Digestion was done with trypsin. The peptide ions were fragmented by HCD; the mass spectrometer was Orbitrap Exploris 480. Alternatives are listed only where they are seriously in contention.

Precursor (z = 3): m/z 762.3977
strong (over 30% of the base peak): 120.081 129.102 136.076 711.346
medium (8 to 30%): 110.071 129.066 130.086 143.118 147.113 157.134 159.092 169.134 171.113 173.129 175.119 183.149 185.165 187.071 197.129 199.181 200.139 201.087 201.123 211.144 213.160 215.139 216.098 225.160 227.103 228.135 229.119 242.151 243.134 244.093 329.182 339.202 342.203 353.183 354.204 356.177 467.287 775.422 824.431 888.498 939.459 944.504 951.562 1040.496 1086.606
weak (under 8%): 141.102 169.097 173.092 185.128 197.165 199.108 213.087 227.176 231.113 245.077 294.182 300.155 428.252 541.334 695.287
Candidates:
  TNLVILLEEGYTDLPEFYR (99%)
PTMs: none | Calculated mass: 2284.1627 Da | Bond coverage: 9 of 18 | Residues whose order the peaks leave open: T1-N2, L6-Y11, P15-Y18
Ions assigned:
- 120.08: imm. F
- 136.08: imm. Y
- 175.12: y1
- 216.10: b2
- 329.18: b3
- 356.18: y5++
- 428.25: b4
- 541.33: b5
- 711.35: y5
- 824.43: y6
- 939.46: y7
- 1040.50: y8